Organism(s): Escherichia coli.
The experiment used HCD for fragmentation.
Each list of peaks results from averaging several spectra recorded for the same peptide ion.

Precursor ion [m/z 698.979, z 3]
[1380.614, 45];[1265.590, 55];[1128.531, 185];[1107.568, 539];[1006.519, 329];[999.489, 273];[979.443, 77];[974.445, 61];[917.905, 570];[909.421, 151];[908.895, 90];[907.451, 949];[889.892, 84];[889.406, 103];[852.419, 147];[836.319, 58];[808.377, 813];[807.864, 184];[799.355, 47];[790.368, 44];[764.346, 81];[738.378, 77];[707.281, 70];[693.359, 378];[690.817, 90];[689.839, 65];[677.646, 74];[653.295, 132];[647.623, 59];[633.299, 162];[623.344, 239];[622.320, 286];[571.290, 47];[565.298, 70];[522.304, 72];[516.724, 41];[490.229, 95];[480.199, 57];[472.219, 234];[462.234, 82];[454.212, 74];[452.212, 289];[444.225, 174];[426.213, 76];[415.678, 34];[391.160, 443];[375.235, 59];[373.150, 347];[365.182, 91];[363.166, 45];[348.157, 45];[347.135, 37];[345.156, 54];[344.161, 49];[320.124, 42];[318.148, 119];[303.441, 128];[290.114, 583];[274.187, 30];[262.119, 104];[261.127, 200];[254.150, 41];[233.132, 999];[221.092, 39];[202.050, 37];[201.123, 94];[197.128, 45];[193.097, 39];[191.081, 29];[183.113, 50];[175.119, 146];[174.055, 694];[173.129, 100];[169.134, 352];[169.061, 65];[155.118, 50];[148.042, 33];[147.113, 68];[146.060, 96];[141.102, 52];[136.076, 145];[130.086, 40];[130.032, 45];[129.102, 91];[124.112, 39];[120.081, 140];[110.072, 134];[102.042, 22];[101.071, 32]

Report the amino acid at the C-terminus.
That is arginine (R).

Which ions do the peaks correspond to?
- y(1) +R, 175.119
- y(2) +V, 274.187
- y(3) +T, 375.235
- y(4) +F, 522.304
- y(5) +T, 623.344
- y(6) +D, 738.378
- y(7) +N, 852.419
- y(8) +F, 999.489
- y(9) +E, 1128.531
- y(10) +H, 1265.590
- y(10) 2+, 633.299
- y(11) +D, 1380.614
- y(11) 2+, 690.817
- y(12) 2+ +F, 764.346
- y(13) 2+ +S, 807.864
- y(15) 2+ +GY, 917.905
- y(16) 2+ +I, 974.445
- b(2) +M(+15.99)I, 261.127
- b(3) +G, 318.148
- y(13)-NH3 2+, 799.355
- y(15)-H2O 2+, 908.895
- b(2)-CH4SO, 197.128
- b(3)-CH4SO, 254.150
- a(2), 233.132
- precursor-CH4SO 3+, 677.646
- int(EFN-H2O), 373.150
- int(EFN), 391.160
- immonium H, 110.072
- immonium F, 120.081
- immonium Y, 136.076

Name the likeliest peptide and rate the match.
M(+15.99)IGYSFDHEFNDTFTVR
Est. probability: 99%